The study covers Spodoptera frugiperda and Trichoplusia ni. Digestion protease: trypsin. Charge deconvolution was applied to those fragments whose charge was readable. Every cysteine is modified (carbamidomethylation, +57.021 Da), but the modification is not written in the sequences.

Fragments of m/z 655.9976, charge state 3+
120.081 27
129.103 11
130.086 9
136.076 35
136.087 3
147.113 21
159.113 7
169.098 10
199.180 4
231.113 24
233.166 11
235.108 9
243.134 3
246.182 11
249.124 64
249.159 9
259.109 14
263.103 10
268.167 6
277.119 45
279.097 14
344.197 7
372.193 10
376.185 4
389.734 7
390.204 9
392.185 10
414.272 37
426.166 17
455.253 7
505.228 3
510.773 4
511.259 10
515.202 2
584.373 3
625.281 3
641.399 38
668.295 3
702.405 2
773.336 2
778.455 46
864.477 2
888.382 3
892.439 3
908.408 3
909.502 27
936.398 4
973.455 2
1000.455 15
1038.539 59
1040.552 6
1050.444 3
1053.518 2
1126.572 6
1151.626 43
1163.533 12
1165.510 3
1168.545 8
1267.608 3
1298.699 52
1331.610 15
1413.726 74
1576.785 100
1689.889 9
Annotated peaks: {"120.081": "imm(F)", "129.103": "y1-H2O", "130.086": "y1-NH3", "136.076": "imm(Y)", "147.113": "y1", "159.113": "y3(2+)", "169.098": "int(PA)", "235.108": "int(DF-CO)", "243.134": "int(IE)", "246.182": "y2", "249.124": "a2", "259.109": "b2-H2O", "263.103": "int(DF)", "268.167": "int(GLP)", "277.119": "b2", "279.097": "int(YD)", "372.193": "b3-H2O", "376.185": "int(DFI)", "389.734": "y8(2+)", "390.204": "b3", "392.185": "int(IYD)", "414.272": "y4", "426.166": "int(YDF)", "455.253": "y9(2+)", "505.228": "int(DFIE)", "510.773": "y10-H2O(2+)", "511.259": "y10-NH3(2+)", "584.373": "y6", "641.399": "y7", "668.295": "b5", "778.455": "y8", "909.502": "y9", "1038.539": "y10", "1151.626": "y11", "1298.699": "y12", "1413.726": "y13", "1576.785": "y14", "1689.889": "y15"}
Proposed peptide: EFIYDFIEMHGGLPAVK
Certainty: 99%
Calculated monoisotopic mass: 1964.9706 Da | Intensity explained: 85% | Backbone bonds with an ion: 14 of 16 | Observed mass: 1964.971 Da | Residues the ladder does not order: E1-F2, G12-L13